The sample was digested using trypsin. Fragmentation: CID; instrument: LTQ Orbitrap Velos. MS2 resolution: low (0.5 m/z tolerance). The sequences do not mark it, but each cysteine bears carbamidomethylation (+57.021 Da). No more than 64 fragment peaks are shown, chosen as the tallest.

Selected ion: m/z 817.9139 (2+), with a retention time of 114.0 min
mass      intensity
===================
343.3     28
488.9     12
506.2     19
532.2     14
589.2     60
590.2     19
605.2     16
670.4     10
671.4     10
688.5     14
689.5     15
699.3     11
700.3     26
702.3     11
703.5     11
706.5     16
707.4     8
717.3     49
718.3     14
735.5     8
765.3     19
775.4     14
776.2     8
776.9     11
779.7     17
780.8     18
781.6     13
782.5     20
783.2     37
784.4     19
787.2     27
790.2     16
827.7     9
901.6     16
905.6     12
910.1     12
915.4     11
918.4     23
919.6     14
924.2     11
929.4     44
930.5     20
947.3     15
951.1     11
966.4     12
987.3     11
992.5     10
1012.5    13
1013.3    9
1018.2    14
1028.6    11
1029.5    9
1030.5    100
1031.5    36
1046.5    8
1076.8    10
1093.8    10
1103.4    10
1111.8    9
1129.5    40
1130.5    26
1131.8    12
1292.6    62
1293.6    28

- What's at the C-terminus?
  It is lysine (K).

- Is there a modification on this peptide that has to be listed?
  Yes, the following: a heavy SILAC label on K14.

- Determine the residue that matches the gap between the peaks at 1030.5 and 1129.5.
  The distance between the peaks is 99.0, which fits the residue mass of valine (V), 99.1.

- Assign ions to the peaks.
  1030.5 (y9); 1292.6 (y11); 589.2 (y5); 717.3 (y6); 929.4 (y8); 1129.5 (y10); 1031.5 (y9 iso1); 1293.6 (y11 iso1); 1130.5 (y10 iso1); 918.4 (b8); 930.5 (y8 iso1); 590.2 (y5 iso1); 506.2 (b4); 605.2 (b5); 718.3 (y6 iso1); 919.6 (b8 iso1); 532.2 (y4); 1012.5 (y9-H2O); 1028.6 (b9-H2O); 699.3 (y6-H2O); 1029.5 (b9-H2O iso1); 1013.3 (y9-H2O iso1); 1046.5 (b9)

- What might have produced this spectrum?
  NDIYVTLVQGDFDK[Label:13C(6)15N(2)] (secure)